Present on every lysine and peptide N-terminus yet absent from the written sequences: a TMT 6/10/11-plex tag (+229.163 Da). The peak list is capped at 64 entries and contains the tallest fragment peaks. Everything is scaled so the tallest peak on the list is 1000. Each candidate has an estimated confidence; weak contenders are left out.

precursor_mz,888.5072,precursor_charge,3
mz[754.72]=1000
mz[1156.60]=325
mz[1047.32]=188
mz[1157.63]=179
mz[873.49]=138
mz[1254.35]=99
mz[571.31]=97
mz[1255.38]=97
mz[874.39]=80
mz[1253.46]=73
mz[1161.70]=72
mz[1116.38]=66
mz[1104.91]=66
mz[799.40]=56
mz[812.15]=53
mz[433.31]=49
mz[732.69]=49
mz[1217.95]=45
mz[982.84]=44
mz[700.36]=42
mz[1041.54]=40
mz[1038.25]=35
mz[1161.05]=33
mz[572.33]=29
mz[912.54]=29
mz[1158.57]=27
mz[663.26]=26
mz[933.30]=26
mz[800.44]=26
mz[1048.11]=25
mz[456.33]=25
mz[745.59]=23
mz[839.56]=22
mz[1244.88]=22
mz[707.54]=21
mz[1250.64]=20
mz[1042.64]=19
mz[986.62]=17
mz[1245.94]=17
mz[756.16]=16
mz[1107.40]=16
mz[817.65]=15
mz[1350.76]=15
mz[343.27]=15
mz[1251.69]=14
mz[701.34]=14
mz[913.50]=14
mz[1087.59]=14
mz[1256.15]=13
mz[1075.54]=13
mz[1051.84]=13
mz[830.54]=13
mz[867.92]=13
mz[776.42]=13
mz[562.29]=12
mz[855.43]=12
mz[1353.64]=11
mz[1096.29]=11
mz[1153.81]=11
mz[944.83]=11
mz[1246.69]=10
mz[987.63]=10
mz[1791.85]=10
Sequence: LIDEVIEDTRYTLPLTEGK
Confidence: secure
Calculated monoisotopic mass: 2662.4835 Da; Intensity explained: 78%; Cleavages seen: 16 of 18; From protein: Myoferlin (MYOF, Q9NZM1); Taxon: Homo sapiens; Order taken from the database: T9-R10, G18-K19
Fragment assignments: y2 433.31, y3 562.29, y4 663.26, y5 776.42, y6 873.49, y7 986.62, y8 1087.59, y9 1250.64, y11^2 754.72, y12^2 812.15, y14^2 933.30, y15^2 982.84, y16^2 1047.32, y18^2 1161.05, b2 456.33, b3 571.31, b4 700.36, b5 799.40, b6 912.54, b7 1041.54, b8 1156.60, b10^2 707.54, b12^2 839.56, b17^2 1116.38, y11-18^2 745.59, y16-18^2 1038.25, b3 M+1 572.33, b4 M+1 701.34, b5 M+1 800.44, y6 M+1 874.39, b6 M+1 913.50, y7 M+1 987.63, b7 M+1 1042.64, b8 M+1 1157.63, y9 M+1 1251.69

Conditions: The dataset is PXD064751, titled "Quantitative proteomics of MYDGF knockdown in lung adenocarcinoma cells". The biological source of the sample is Homo sapiens. Protein digestion was performed with trypsin. Setup: Orbitrap Fusion Lumos, CID. MS2 resolution: low (0.5 m/z tolerance).